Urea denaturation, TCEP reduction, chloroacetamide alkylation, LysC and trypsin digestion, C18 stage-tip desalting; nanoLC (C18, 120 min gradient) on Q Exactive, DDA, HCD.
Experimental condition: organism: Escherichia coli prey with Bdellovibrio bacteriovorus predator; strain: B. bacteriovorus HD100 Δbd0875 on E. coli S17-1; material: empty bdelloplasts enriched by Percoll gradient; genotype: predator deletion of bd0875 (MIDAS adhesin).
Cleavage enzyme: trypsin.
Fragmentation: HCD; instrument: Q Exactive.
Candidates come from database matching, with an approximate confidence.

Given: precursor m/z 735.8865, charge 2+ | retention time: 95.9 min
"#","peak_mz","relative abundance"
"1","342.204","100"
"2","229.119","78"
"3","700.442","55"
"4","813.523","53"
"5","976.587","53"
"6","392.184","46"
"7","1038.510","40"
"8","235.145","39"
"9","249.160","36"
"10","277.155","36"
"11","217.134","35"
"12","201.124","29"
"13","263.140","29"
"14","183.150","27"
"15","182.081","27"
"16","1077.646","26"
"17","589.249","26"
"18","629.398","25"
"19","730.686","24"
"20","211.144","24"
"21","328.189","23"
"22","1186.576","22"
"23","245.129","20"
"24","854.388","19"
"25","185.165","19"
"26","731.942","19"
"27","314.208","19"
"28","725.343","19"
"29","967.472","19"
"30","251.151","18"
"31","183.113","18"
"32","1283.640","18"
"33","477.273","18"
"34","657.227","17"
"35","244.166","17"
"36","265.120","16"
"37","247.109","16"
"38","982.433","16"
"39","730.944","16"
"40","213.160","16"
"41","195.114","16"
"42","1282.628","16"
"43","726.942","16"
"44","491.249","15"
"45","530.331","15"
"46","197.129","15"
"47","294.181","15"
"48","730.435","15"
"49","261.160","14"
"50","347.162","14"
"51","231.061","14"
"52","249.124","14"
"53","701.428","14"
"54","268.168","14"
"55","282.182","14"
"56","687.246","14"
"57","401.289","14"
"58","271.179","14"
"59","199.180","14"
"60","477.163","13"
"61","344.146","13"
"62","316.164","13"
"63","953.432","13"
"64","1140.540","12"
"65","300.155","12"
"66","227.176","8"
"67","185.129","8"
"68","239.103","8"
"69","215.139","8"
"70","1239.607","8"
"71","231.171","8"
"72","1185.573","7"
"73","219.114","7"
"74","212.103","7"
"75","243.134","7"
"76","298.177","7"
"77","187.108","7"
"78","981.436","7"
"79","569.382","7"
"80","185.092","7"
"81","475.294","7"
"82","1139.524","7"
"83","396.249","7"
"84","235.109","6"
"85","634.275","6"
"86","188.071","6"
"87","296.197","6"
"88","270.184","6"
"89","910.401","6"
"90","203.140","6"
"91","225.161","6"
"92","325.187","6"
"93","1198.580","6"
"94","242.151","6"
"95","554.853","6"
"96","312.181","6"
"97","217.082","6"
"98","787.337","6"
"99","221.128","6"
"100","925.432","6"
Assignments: 231.061 [b2], 271.179 [y2-NH3], 300.155 [int(AVE)], 342.204 [y6-NH3++], 401.289 [y3], 477.163 [b4-H2O], 530.331 [y4], 629.398 [y5], 700.442 [y6], 813.523 [y7], 976.587 [y8], 1077.646 [y9]
Top hit: DDYTYLAVEIIR
Confidence: high
Modified residues: none | Elemental formula: C67H103N15O22 | Theoretical neutral mass: 1469.7402 Da | Matched intensity: 22% | Observed mass: 1469.758 Da | Residues the ladder does not order: I10-R12